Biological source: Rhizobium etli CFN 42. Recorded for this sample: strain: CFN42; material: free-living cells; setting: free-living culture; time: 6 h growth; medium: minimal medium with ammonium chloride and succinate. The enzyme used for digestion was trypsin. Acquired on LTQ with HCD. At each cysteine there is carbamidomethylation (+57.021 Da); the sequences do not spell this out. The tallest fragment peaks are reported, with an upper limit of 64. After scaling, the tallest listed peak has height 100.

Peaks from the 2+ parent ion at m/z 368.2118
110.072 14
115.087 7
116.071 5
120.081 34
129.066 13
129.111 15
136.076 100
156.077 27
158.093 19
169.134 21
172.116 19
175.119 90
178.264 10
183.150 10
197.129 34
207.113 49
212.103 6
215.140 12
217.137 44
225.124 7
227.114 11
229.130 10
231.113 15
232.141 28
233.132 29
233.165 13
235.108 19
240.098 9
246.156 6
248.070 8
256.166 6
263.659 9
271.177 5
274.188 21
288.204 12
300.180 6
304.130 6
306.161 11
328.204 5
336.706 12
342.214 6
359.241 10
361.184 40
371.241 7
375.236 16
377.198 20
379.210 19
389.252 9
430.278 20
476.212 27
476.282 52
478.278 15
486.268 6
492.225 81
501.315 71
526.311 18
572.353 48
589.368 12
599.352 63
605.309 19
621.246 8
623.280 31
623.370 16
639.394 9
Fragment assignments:
* 136.076 = immonium Y
* 158.093 = y1-NH3
* 175.119 = y1
* 207.113 = a2
* 229.130 = y2-NH3
* 235.108 = b2
* 246.156 = y2
* 256.166 = AAL internal
* 342.214 = y3-NH3
* 359.241 = y3
* 430.278 = y4
* 501.315 = y5
* 572.353 = y6
First choice: YAAALAR [high, 99%]
Share of listed intensity explained: 32%
Cleavages seen: 6 of 6
Protein match: aldehyde dehydrogenase (NAD(+)) (RHE_CH01722, Q2K9G9)
Location: 126-132
Taxon: Rhizobium etli
Precursor neutral mass: 734.409 Da